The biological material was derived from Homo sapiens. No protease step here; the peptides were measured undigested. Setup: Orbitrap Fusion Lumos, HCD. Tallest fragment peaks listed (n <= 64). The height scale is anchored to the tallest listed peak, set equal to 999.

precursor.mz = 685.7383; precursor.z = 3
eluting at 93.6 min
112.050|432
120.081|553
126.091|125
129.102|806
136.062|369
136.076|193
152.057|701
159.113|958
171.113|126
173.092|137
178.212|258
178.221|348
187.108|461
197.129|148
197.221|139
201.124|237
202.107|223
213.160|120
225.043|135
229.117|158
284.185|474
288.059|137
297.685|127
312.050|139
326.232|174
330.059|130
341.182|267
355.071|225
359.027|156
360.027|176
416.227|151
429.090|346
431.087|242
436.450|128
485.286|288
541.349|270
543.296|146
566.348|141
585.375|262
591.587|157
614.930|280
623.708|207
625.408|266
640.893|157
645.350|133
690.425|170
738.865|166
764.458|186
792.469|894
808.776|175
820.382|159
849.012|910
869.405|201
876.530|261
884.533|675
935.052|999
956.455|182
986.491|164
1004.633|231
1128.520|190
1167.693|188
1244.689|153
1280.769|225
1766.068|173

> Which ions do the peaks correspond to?
120.08: immonium F, 136.08: immonium Y, 159.11: a2, 171.11: internal LG, 173.09: internal TA, 187.11: b2, 201.12: internal VT, 213.16: internal VL, 284.19: y5-H2O^2+, 341.18: b4-H2O, 585.38: y5, 623.71: y16^3+, 640.89: y10^2+, 690.43: y11^2+, 792.47: b14^2+, 849.01: b15^2+, 876.53: y7, 884.53: y15^2+, 935.05: y16^2+, 1004.63: y8, 1167.69: y9, 1280.77: y10

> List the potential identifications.
SVTALGFVLYKYKLLPRS (prob. 99%)